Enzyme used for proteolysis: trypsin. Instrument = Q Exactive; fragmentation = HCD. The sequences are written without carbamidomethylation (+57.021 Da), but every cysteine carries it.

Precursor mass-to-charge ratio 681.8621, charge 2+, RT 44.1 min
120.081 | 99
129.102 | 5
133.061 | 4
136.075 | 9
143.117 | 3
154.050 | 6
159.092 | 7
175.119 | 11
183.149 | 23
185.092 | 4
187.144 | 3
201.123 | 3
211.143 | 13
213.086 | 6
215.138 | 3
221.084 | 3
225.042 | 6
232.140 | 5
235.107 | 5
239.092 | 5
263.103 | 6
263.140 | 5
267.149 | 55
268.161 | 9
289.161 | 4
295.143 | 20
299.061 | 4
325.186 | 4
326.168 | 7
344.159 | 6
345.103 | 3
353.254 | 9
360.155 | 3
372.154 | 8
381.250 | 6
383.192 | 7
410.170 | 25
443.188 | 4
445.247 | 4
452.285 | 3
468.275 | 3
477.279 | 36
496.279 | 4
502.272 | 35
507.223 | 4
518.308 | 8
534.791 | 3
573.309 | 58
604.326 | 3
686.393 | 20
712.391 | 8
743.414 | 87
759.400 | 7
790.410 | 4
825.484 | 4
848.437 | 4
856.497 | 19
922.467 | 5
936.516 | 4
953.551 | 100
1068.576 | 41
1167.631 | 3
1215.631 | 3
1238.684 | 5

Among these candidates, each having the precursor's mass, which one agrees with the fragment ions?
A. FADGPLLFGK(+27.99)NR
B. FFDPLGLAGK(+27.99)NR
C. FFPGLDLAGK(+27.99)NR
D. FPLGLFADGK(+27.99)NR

Final answer: B, FFDPLGLAGK(+27.99)NR.

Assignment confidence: strong, 90%
Annotated peaks:
ion	m/z
y1 +R	175.119
y2 +N	289.161
y3 +K(+27.99)	445.247
y4 +G	502.272
y5 +A	573.309
y6 +L	686.393
y7 +G	743.414
y8 +L	856.497
y9 +P	953.551
y9^2+	477.279
y10 +D	1068.576
y10^2+	534.791
b2 +FF	295.143
b3 +D	410.170
b4 +P	507.223
b7 +LGL	790.410
y9-17	936.516
a2	267.149
internal-PL-28	183.149
internal-DP-28	185.092
internal-PL	211.143
internal-DP	213.086
internal-FD-28	235.107
internal-FD	263.103
internal-DPL	326.168
internal-FDP	360.155
internal-PLGL	381.250
internal-DPLG	383.192
internal-PLGLA	452.285
imm. F	120.081